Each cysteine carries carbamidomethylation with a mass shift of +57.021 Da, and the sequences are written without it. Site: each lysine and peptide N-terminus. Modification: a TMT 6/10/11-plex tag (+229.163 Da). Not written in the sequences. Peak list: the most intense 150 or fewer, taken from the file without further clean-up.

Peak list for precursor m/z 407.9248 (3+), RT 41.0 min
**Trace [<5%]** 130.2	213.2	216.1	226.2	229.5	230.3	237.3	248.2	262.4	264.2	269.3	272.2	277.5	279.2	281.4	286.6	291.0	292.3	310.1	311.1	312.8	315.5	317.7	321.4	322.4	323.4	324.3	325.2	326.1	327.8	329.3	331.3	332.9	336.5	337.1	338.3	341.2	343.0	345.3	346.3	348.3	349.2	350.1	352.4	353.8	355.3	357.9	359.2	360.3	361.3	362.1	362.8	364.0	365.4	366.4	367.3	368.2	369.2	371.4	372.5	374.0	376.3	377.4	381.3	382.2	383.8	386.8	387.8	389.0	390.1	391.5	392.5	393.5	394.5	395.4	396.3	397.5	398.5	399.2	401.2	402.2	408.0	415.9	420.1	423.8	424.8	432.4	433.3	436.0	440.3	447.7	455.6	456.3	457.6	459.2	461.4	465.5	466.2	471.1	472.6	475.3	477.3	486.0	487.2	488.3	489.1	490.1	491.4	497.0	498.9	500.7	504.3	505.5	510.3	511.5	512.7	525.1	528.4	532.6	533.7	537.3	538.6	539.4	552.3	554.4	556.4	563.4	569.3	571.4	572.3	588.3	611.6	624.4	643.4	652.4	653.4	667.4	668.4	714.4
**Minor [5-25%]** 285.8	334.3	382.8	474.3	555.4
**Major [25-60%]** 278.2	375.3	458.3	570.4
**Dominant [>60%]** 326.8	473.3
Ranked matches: {"EVPPPPK": 0.99}
Elemental formula: C52[13C]8H98N10[15N]2O14 | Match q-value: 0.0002
Assignments:
326.8 b4^2+
473.3 y2
278.2 b3^2+
375.3 b5^2+
570.4 y3
458.3 b2
382.8 y5^2+
555.4 b3
285.8 y3^2+
334.3 y4^2+
474.3 y2 iso1
571.4 y3 iso1
652.4 b4
459.2 b2 iso1
556.4 b3 iso1
653.4 b4 iso1

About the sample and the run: Organism of origin: Homo sapiens. Conditions of this sample: run type: fraction series; strain: Jurkat; material: cells; health: T-cell acute lymphoblastic leukemia cell line; time: 4 hours; tmt channels: vehicle (DMSO) x3, ALV1 1 µM, ALV2 1 µM; fraction: 16. Enzyme used for proteolysis: trypsin. The mass spectrometer used was Orbitrap Fusion Lumos, with CID as the fragmentation method. The fragment scans are low resolution (about ±0.5 m/z).